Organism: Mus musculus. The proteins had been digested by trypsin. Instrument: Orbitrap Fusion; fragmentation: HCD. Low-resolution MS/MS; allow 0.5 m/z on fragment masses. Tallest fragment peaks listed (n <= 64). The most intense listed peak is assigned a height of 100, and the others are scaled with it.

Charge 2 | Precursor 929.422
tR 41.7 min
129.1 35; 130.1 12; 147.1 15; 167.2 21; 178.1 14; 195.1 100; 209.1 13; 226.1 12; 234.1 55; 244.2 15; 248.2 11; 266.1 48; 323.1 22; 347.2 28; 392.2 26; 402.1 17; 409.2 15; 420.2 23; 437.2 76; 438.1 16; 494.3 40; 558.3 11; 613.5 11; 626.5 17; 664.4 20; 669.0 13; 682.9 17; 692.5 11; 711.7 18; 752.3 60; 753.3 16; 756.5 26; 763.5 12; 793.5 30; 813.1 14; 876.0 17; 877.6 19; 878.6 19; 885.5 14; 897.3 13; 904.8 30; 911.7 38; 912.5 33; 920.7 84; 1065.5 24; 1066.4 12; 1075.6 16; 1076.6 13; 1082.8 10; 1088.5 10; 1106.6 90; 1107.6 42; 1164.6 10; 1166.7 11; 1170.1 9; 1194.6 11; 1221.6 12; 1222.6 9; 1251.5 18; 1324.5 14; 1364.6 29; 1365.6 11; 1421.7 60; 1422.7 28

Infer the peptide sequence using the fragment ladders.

The uncharged mass of the precursor at m/z 929.422 (2+) is 1856.829 Da.

With water plus a proton (19.018) as the starting point, the y ladder from the C-terminus reads:
y1 147.1: +128.1 = K/Q
y2 234.1: +87.0 = S
y3 347.2: +113.1 = L/I
y4 494.3: +147.1 = F
y6 664.4: +170.1 = a gap that fits A + V, or G + L/I (order open)
y7 793.5: +129.1 = E
y? 1106.6: +313.1 = a gap that this step does not resolve
y? 1221.6: +115.0 = D
y? 1324.5: +102.9 = C
y? 1421.7: +97.2 = P
What is left from the last y ion to MH+: 436.1 = a gap that this step does not resolve

Beginning at a proton (1.007), read the b ions from the N-terminus:
b2 195.1: +194.1 = a gap that fits G + H, or P + P (order open)
b3 266.1: +71.0 = A
b4 323.1: +57.0 = G
b5 437.2: +114.1 = N
b? 752.3: +315.1 = a gap that fits E + W (order open)
b? 1065.5: +313.2 = a gap that this step does not resolve
b? 1194.6: +129.1 = E
b? 1251.5: +56.9 = G
b? 1364.6: +113.1 = L/I

Putting the steps together: <194.1>AGNPCD<313.2>EGLFLS(K/Q). This is not a full sequence. Each L may be isoleucine.

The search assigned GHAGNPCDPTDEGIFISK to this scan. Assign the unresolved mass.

GH weighs 194.080, for the gap of 194.1.
PTD weighs 313.127, for the gap of 313.2.
Whole peptide: calculated 1856.836 Da, measured 1856.829.

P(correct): 99%
Fragment annotation:
y1-H2O: 129.1
y1: 147.1
a2: 167.2
b2: 195.1
y2: 234.1
b3-H2O: 248.2
b3: 266.1
b4: 323.1
y3: 347.2
a5: 409.2
b5-NH3: 420.2
b5: 437.2
b5 iso1: 438.1
y4: 494.3
b13^2: 626.5
y6: 664.4
b14^2: 682.9
b8: 752.3
b8 iso1: 753.3
b15^2: 756.5
y7: 793.5
b16^2: 813.1
parent-H2O^2: 920.7
b11: 1065.5
b11 iso1: 1066.4
y10-H2O: 1088.5
y10: 1106.6
y10 iso1: 1107.6
b12: 1194.6
y11: 1221.6
y11 iso1: 1222.6
b13: 1251.5
y12: 1324.5
b14: 1364.6
b14 iso1: 1365.6
y13: 1421.7
y13 iso1: 1422.7